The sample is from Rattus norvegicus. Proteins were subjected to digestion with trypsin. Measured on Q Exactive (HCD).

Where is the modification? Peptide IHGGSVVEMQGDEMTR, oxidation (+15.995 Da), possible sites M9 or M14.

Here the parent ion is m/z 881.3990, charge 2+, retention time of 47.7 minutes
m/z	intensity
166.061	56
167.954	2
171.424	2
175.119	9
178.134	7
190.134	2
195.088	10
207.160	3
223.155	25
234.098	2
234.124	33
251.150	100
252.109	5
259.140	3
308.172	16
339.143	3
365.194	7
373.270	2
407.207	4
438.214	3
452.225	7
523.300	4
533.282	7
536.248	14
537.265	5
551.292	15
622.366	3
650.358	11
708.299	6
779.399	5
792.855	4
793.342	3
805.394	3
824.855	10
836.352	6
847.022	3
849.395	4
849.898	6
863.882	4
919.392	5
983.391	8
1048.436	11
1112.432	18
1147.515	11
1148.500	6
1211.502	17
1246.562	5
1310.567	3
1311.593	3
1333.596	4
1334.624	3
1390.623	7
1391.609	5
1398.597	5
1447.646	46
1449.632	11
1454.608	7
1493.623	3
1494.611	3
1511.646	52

M9, not M14, is consistent with y4+ at 536.248, y6+ at 708.299 and y7+ at 836.352. The site is M9, and the peptide is written IHGGSVVEM(+15.99)QGDEMTR.

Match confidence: 99%
Peak identities:
175.12 → y1+
195.09 → HG internal
223.16 → a2+
251.15 → b2+
252.11 → HGG internal
259.14 → y2-NH3+
308.17 → b3+
339.14 → HGGS internal
365.19 → b4+
407.21 → y3+
452.23 → b5+
523.30 → a6+
533.28 → b6-H2O+
536.25 → y4+
551.29 → b6+
622.37 → a7+
650.36 → b7+
708.30 → y6+
779.40 → b8+
792.86 → y15-CH4SO++
824.86 → y15++
836.35 → y7+
849.40 → prec-CH4SO++
849.90 → prec-CH4SO++ M+1
919.39 → y8-CH4SO+
983.39 → y8+
1048.44 → y9-CH4SO+
1112.43 → y9+
1211.50 → y10+
1310.57 → y11+
1333.60 → y12-CH4SO+
1390.62 → y13-CH4SO+
1447.65 → y14-CH4SO+
1454.61 → y13+
1493.62 → y14-H2O+
1494.61 → y14-NH3+
1511.65 → y14+